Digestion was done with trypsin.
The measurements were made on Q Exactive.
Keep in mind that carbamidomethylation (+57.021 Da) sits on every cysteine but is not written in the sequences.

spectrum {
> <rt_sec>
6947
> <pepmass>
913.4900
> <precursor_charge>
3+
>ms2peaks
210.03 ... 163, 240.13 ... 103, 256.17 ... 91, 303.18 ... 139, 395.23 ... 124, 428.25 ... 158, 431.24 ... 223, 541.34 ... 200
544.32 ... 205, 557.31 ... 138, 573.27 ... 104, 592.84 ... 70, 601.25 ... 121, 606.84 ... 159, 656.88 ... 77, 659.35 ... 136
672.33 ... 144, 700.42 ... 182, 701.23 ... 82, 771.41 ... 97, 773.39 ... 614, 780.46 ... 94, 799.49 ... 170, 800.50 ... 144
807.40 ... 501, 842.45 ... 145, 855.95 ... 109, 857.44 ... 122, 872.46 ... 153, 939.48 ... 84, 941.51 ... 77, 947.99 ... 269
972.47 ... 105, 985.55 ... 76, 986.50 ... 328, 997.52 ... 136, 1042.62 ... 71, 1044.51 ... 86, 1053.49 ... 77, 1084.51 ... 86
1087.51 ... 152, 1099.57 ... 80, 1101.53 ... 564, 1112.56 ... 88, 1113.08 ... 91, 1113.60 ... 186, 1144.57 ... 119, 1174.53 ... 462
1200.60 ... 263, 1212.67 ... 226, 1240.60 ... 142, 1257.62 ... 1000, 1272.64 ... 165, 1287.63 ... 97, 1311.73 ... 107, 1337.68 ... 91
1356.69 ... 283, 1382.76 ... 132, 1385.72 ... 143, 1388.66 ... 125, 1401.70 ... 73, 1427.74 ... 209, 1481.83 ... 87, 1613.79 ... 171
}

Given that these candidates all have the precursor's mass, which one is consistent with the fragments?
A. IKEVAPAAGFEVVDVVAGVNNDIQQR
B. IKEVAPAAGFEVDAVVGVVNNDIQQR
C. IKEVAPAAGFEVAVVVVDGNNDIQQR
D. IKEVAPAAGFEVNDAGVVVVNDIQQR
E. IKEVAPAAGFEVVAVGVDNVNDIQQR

Option E: IKEVAPAAGFEVVAVGVDNVNDIQQR.

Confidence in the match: 99%
Peak labels:
1257.62	y11
773.39	y6
1101.53	y9
986.50	y8
1356.69	y12
1200.60	y10
1212.67	b12
431.24	y3
1427.74	y13
544.32	y4
541.34	b5
1113.60	b11
606.84	b12^2
428.25	int. KEVA
872.46	y7
1240.60	y11-NH3
303.18	y2
557.31	b11^2
659.35	y5
1382.76	b14
1311.73	b13
573.27	int. PAAGFE
240.13	int. APA
780.46	b8
256.17	int. VGV
1481.83	b15
1084.51	y9-NH3
1099.57	y21^2